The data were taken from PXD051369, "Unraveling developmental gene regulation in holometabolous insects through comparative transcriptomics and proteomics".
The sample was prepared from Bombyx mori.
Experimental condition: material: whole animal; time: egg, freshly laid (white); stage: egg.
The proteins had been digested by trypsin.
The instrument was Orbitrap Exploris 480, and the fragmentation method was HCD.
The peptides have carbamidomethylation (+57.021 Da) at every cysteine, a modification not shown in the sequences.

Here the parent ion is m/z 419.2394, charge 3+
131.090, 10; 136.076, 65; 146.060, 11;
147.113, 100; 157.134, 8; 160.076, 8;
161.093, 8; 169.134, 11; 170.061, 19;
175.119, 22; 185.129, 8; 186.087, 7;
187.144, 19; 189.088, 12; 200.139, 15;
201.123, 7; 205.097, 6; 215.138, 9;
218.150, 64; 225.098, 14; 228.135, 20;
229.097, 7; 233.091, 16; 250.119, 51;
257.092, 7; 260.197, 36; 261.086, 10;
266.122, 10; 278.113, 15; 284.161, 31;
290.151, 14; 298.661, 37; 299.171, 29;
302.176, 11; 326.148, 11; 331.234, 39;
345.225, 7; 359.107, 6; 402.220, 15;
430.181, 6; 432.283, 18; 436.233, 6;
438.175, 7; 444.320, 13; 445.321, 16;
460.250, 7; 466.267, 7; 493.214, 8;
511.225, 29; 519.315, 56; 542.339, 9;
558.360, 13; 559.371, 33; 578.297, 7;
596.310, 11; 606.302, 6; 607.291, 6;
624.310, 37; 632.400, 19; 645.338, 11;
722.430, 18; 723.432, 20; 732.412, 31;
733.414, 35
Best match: TSHQGLLSTIAK (0.99)
Mods: none | Chemical formula: C54H94N16O18 | Calculated mass: 1254.6932 Da | Precursor mass error: +2.5 ppm | Intensity explained: 38% | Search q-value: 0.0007 | Source protein: ATP synthase subunit alpha (692926, Q2F5T3) | Position in protein: 515-526 | Protein's organism: Bombyx mori | Order not shown by the fragments: T1-S2, Q4-G5
Peak annotations: [(147.113, "y1"), (161.093, "a2"), (189.088, "b2"), (200.139, "y2-H2O"), (201.123, "y2-NH3"), (218.150, "y2"), (299.171, "internal QGL"), (326.148, "b3"), (331.234, "y3"), (432.283, "y4"), (436.233, "internal HQGL"), (493.214, "b5-H2O"), (511.225, "b5"), (519.315, "y5"), (606.302, "b6-H2O"), (607.291, "b6-NH3"), (624.310, "b6"), (632.400, "y6")]